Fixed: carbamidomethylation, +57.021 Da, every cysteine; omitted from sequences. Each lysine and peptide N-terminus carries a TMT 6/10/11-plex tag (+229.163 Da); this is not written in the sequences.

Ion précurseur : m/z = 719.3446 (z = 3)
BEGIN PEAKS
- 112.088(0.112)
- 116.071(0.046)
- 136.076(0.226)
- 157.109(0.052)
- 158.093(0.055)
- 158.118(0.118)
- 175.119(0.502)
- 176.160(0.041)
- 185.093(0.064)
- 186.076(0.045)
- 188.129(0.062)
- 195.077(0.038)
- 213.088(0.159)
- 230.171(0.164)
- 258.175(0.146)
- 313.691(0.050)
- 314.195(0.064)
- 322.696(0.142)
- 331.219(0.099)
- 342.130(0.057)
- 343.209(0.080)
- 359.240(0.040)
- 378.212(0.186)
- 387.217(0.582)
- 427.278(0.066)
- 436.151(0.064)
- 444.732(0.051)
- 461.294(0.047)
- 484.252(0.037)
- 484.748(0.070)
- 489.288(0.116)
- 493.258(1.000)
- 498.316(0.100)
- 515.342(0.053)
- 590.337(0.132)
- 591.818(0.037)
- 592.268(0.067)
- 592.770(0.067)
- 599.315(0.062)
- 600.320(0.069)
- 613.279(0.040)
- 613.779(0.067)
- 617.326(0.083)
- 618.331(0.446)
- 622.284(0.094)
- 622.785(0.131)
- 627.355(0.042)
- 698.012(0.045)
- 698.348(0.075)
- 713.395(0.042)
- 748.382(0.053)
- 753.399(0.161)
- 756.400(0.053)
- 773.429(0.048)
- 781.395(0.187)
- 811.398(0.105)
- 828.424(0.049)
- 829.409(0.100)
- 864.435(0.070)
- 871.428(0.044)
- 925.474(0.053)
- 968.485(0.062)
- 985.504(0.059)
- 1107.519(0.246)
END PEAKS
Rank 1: TGTEYM[+15.9949]QDPDEEALRR - secure
Modifications: oxidation on M6; Monoisotopic mass: 2155.0055 Da; Matched intensity: 79%; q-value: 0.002; Taxon: Mus musculus; Precursor neutral mass: 2155.012 Da; Order not shown by the fragments: G2-T3, M6-D8, A13-R15
Explained peaks: y8++ 493.258, y6++ 387.217, y1 175.119, b4 618.331, b8-CH4SO 1107.519, imm. Y 136.076, b5 781.395, y6-H2O++ 378.212, intact tag 230.171, a5 753.399, internal DP 213.088, y4++ 258.175, y5++ 322.696, a4 590.337, b3 489.288, imm. R-NH3 112.088, y4-NH3 498.316, b1 331.219, precursor-CH4SO+++ isotope 698.348, b6-CH4SO 864.435, y8-NH3++ 484.748, b4-H2O 600.320, y3-NH3 427.278, y2-NH3 314.195, internal DP-CO 185.093, y8-NH3 968.485, y8 985.504, internal PDE 342.130, y1-NH3 158.093, y6-NH3 756.400, y4 515.342, y1-H2O 157.109, y7++ 444.732, y5-H2O++ 313.691, y6 773.429, a3 461.294, precursor-CH4SO+++ 698.012, y7-NH3 871.428, y5-NH3 627.355, y8-H2O++ 484.252

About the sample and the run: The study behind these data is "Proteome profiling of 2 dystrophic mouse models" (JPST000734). Sample: Mus musculus. Experimental condition: strain: C57BL/6 background; material: tibialis anterior muscle; health: mixed: healthy and Duchenne muscular dystrophy models; time: 80 weeks of age; multiplexed genotypes: wild type, mdx, mdx52 (3 mice each); fraction: IEF fraction 27. The proteins had been digested by trypsin. Which instrument and fragmentation? Q Exactive and HCD.